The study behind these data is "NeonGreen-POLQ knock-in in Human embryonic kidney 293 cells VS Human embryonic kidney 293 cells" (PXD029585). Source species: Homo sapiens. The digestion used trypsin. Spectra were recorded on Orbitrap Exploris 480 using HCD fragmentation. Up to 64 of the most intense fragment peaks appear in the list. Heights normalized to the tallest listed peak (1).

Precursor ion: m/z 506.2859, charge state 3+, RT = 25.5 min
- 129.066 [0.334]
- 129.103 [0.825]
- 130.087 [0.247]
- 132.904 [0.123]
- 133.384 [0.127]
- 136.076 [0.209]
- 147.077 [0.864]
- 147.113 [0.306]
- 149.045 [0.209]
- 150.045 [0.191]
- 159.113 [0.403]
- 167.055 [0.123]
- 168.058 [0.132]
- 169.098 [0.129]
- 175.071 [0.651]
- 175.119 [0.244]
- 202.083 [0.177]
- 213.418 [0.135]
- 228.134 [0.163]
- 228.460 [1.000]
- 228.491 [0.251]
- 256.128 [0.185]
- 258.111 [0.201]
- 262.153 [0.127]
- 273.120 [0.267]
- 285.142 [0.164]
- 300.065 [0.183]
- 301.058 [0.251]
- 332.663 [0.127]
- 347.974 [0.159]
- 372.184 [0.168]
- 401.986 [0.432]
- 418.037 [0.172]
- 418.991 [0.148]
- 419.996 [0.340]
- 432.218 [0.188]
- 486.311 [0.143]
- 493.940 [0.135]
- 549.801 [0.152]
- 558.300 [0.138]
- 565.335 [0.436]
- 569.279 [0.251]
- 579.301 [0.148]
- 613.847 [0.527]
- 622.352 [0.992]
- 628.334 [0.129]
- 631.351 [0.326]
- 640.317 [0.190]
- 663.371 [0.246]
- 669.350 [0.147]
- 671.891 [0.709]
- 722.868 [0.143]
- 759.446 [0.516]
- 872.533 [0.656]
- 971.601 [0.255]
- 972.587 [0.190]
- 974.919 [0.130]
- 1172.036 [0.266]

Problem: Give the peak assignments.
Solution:
y1	147.11
y5	631.35
y6	759.45
y7	872.53
y8	971.60
y8²⁺	486.31
y10²⁺	565.34
y11²⁺	622.35
y12²⁺	671.89
b2	175.07
y1-H2O	129.10
y1-NH3	130.09
y11-NH3²⁺	613.85
y12-NH3²⁺	663.37
b3-H2O	256.13
a2	147.08
int. NS	202.08
int. NSA	273.12

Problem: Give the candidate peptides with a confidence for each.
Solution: SSVNSAVLKDRVNK (near certain, 99%)

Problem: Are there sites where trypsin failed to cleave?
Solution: 2 altogether: after K9 and R11.